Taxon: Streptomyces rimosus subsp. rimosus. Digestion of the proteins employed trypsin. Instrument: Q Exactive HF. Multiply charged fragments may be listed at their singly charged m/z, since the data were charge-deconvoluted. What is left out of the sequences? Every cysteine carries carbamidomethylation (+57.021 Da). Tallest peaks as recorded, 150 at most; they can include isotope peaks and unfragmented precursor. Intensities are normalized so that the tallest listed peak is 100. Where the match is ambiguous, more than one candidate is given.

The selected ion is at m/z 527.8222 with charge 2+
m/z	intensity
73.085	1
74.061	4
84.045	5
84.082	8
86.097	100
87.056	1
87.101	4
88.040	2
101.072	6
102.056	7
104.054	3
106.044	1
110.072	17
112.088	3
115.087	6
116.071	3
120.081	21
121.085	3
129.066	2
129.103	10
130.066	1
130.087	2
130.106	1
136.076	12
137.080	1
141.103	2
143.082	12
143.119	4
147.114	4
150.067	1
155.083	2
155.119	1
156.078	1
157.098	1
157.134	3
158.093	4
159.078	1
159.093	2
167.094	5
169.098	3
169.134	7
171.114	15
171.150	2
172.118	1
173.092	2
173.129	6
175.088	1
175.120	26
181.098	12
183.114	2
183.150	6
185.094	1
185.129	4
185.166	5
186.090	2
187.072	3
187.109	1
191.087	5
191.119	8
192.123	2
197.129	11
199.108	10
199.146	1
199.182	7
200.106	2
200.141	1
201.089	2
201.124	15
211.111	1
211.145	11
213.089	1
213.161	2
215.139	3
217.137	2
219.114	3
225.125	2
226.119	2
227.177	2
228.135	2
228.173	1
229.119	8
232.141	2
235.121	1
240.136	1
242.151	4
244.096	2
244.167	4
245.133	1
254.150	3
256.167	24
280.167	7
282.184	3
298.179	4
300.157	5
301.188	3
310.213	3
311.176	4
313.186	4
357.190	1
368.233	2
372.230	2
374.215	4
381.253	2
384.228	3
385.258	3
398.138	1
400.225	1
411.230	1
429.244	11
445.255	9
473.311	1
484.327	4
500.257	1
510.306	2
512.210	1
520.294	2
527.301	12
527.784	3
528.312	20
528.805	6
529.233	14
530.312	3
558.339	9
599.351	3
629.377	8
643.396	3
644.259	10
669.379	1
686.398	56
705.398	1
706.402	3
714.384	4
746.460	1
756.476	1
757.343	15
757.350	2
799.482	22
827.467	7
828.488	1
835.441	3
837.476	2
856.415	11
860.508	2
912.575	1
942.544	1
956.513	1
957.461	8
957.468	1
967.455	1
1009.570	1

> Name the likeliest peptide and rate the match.
AALLGALAAQR [99%]

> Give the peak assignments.
Q-NH3 immonium 84.05
L/I immonium 86.10
L/I immonium 13C 87.10
Q immonium 101.07
R-NH3 immonium 112.09
a2 115.09
b2 143.08
y1-NH3 158.09
y1 175.12
a3 228.17
int LGA 242.15
b3 256.17
int GALA 313.19
y3-NH3 357.19
y3 374.22
int LAAQ 384.23
y4 445.26
y5 558.34
y6 629.38
y7 686.40
y8 799.48
y9 912.58

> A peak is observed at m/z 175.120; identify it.
That peak, m/z 175.120, is y1: the last residue (R), charge 1+.